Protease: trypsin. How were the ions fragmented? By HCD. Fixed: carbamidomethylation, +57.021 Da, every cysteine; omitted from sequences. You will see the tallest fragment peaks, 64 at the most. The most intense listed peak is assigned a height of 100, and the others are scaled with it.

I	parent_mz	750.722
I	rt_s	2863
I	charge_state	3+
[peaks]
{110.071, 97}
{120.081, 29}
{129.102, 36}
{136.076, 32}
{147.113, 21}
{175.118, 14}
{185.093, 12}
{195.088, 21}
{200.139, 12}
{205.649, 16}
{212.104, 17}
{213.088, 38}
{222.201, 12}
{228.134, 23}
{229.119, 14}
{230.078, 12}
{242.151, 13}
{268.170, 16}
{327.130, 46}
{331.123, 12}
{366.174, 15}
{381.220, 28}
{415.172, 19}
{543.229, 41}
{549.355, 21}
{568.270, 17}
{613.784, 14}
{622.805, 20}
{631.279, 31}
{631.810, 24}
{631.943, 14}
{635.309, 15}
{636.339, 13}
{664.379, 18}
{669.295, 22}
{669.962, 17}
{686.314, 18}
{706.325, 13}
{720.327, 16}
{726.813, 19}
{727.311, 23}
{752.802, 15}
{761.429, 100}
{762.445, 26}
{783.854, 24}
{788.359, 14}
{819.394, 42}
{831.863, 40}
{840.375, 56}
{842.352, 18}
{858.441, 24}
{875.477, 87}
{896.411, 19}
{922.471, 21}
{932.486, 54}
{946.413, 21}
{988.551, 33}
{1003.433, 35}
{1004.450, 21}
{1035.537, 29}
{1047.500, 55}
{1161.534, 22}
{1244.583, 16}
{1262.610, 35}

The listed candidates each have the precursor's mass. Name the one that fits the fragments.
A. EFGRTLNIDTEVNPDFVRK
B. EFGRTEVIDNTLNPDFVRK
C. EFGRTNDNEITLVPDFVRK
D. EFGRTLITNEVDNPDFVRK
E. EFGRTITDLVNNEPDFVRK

Candidate B, EFGRTEVIDNTLNPDFVRK. The b and y ions that match come to 6 for A, 14 for B, 5 for C, 6 for D and 5 for E.

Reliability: 99%
Annotated peaks:
Imm-F	120.081
y1-18	129.102
y1	147.113
int(NPD)	327.130
int(DNT)	331.123
y6^2	381.220
y4	549.355
b11-18^2	622.805
b11^2	631.810
y5	664.379
b6	720.327
y6	761.429
b7	819.394
y7-17	858.441
y7	875.477
b8	932.486
y8	988.551
b9	1047.500
b10	1161.534
b11-18	1244.583
b11	1262.610